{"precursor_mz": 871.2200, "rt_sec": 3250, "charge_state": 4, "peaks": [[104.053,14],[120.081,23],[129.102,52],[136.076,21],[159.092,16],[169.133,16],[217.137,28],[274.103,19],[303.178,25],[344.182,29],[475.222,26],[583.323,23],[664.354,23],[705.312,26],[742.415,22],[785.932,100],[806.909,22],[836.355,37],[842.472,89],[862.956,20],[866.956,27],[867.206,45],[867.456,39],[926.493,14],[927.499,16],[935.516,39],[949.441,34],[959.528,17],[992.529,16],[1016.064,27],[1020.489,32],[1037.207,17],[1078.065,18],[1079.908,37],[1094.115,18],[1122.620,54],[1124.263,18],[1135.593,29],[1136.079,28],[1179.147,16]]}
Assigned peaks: y3 +GAR at 303.178; y5 +GD at 475.222; y14^2 at 742.415; y15^2 +S at 785.932; y16^2 +I at 842.472; y17^2 +W at 935.516; y18^2 +N at 992.529; y20^2 +GN at 1078.065; y28^3 at 1037.207; y29^3 +K at 1079.908; b11^2 at 664.354; b14^2 +GNN at 806.909; a2 at 217.137; precursor-NH3^4 at 866.956; imm(M) at 104.053; imm(W) at 159.092; precursor-NH3^4 iso1 at 867.206; precursor-NH3^4 iso2 at 867.456
Sequence: IMKEQRIEAIDGNNWISGIIDRLILDGDGAR (confidence 90%)
Calculated mass: 3480.8147 Da
Error: +10.4 ppm
Matched intensity: 51%
Bond coverage: 10 of 30
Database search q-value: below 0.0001
Residues the ladder does not order: I1-M2, E4-D11, G12-N13, G18-D26, G27-D28, G29-R31

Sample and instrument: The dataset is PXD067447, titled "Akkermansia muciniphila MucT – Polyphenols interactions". Sample organism: Akkermansia muciniphila ATCC BAA-835. Experimental condition: strain: MucT (ATCC BAA-835); material: cells; medium: basal medium; treatment: vehicle control; time: 21 h. For digestion, trypsin was used. Tandem mass spectra were obtained on Orbitrap Exploris 480 by means of HCD fragmentation.